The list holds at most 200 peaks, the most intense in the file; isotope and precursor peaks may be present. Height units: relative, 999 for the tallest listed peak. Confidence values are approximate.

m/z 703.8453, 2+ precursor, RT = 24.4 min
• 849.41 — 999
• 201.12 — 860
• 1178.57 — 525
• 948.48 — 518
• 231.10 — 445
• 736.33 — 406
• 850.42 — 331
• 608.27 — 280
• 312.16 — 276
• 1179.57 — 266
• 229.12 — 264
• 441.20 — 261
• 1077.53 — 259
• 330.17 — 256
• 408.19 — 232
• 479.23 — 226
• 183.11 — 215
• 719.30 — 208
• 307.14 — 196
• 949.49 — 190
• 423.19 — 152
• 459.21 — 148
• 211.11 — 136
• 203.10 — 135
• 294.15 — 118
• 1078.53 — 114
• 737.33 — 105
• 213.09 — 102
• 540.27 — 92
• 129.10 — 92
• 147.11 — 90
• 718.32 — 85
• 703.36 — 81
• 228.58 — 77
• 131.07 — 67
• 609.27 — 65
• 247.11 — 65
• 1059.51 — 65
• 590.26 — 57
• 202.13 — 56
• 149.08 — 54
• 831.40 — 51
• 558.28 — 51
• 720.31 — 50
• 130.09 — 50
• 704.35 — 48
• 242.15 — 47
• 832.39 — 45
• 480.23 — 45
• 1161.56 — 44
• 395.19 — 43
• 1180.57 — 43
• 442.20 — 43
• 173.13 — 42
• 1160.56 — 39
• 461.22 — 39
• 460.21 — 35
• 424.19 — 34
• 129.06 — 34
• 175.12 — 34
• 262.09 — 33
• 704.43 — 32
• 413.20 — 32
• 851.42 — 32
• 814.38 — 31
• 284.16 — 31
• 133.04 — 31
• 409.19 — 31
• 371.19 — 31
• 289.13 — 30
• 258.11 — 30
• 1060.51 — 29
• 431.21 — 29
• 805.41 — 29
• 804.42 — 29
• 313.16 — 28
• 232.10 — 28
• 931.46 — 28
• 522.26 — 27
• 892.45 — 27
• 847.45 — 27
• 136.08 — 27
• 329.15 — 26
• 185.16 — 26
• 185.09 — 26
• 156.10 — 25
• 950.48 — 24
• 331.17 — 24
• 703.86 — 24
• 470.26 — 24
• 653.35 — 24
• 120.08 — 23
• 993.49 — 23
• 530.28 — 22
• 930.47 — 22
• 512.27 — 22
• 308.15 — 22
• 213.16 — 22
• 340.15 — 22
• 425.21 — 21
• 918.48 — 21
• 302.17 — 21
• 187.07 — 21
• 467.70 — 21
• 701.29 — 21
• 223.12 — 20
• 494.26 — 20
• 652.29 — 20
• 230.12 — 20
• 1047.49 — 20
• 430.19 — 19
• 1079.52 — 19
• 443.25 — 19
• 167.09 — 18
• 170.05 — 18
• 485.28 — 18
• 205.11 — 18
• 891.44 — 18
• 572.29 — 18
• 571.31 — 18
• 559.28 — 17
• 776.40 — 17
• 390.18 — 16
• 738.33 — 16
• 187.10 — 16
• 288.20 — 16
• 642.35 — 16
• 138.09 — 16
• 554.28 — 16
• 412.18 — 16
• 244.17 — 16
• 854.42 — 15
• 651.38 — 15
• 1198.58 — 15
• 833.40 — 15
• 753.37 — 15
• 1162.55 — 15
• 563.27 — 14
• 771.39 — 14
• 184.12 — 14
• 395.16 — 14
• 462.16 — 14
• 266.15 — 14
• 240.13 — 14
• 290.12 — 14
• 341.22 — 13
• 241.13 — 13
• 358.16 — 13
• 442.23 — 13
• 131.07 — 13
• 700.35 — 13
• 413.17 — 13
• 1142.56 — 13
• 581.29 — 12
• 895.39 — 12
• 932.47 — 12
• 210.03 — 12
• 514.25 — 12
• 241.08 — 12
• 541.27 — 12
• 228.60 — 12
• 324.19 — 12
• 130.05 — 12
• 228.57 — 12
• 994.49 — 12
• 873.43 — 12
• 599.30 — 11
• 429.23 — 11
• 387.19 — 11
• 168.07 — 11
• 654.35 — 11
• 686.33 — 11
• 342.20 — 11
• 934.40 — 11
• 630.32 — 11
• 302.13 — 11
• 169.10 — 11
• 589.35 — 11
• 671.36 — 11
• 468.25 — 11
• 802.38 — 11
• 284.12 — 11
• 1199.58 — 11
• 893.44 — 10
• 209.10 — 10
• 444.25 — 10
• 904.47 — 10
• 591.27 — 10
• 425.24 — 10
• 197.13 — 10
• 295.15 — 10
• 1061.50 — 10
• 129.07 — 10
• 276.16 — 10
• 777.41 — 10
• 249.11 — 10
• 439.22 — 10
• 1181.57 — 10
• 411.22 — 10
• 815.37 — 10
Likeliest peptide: EVTEVLQEATC[Carbamidomethyl]K (firm, 99%)
Modified residues: carbamidomethylation on C11; Molecular formula: C58H99N15O23S; Calculated mass: 1405.6759 Da; Precursor mass error: +0.1 ppm; Share of listed intensity explained: 79%; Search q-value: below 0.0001; Protein match: Centrosome-associated protein 350 (CEP350, Q5VT06); Measured neutral mass: 1405.676 Da; Stretches of unproven order: E1-V2
Marked peaks: 129.10: y1-H2O | 130.09: y1-NH3 | 133.04: imm. C(cam) | 147.11: y1 | 185.16: internal-VL-CO | 201.12: a2 | 202.13: a2 M+1 | 203.10: internal-TE-CO | 211.11: b2-H2O | 213.09: internal-TE-H2O | 213.16: internal-VL | 229.12: b2 | 230.12: b2 M+1 | 231.10: internal-TE | 232.10: internal-TE M+1 | 242.15: internal-LQ | 258.11: internal-QE | 262.09: internal-TC[Carbamidomethyl] | 284.12: internal-EAT-H2O | 289.13: y2-H2O | 290.12: y2-NH3 | 302.13: internal-EAT | 302.17: a3 | 307.14: y2 | 308.15: y2 M+1 | 312.16: b3-H2O | 313.16: b3-H2O M+1 | 324.19: internal-EVL-H2O | 329.15: internal-QEA | 330.17: b3 | 331.17: b3 M+1 | 341.22: internal-VLQ | 342.20: internal-EVL | 371.19: internal-LQE | 390.18: y3-H2O | 408.19: y3 | 409.19: y3 M+1 | 425.21: y7 2+ | 429.23: internal-VTEV | 430.19: internal-QEAT | 431.21: a4 | 441.20: b4-H2O | 442.20: b4-H2O M+1 | 443.25: internal-TEVL | 444.25: internal-TEVL M+1 | 459.21: b4 | 460.21: b4 M+1 | 461.22: y4-H2O | 462.16: internal-EATC[Carbamidomethyl] | 470.26: internal-EVLQ | 479.23: y4 | 480.23: y4 M+1 | 530.28: a5 | 540.27: b5-H2O | 541.27: b5-H2O M+1 | 558.28: b5 | 559.28: b5 M+1 | 590.26: y5-H2O | 591.27: y5-H2O M+1 | 608.27: y5 | 609.27: y5 M+1 | 630.32: y11-H2O 2+ | 653.35: b6-H2O | 654.35: b6-H2O M+1 | 671.36: b6 | 718.32: y6-H2O | 719.30: y6-NH3 | 720.31: y6-NH3 M+1 | 736.33: y6 | 737.33: y6 M+1 | 738.33: y6 M+2 | 831.40: y7-H2O | 832.39: y7-NH3 | 833.40: y7-NH3 M+1 | 849.41: y7 | 850.42: y7 M+1 | 851.42: y7 M+2 | 930.47: y8-H2O | 931.46: y8-NH3 | 932.47: y8-NH3 M+1 | 948.48: y8 | 949.49: y8 M+1 | 1059.51: y9-H2O | 1060.51: y9-H2O M+1 | 1077.53: y9 | 1078.53: y9 M+1 | 1160.56: y10-H2O | 1161.56: y10-H2O M+1 | 1178.57: y10 | 1179.57: y10 M+1 | 1180.57: y10 M+2 | 1181.57: y10 M+3

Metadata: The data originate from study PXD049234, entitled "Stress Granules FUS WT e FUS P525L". Taxon: Homo sapiens. Enzyme: trypsin. Instrument and fragmentation method: Orbitrap Exploris 480, HCD.